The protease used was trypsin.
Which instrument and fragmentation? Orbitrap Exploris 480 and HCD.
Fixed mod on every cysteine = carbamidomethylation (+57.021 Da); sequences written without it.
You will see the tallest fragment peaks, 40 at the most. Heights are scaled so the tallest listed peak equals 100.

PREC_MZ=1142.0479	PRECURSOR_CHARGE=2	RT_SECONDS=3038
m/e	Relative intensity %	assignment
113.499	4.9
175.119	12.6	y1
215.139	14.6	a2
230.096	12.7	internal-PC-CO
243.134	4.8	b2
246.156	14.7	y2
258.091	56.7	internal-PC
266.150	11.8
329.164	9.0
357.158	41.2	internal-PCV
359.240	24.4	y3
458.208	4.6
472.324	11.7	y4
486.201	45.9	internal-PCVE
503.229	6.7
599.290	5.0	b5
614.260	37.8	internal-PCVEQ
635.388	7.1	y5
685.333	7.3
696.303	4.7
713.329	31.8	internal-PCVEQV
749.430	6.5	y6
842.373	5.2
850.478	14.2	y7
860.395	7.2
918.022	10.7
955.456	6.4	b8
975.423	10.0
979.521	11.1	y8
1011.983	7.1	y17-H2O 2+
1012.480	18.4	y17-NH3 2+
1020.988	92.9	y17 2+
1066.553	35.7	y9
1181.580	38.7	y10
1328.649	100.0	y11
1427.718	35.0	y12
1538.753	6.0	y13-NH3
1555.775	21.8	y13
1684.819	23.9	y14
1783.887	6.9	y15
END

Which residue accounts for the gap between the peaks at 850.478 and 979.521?
The residue mass of glutamate (E) is 129.043, which matches the gap of 129.043.

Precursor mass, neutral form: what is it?
2282.081 Da [(m/z − 1.00728) × 2].

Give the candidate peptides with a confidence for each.
#1 EIPCVEQVFDSETNYILAR 99%

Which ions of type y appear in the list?
y1, y2, y3, y4, y5, y6, y7, y8, y9, y10, y11, y12, y13, y14, y15 and y17.

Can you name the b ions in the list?
b2, b5 and b8.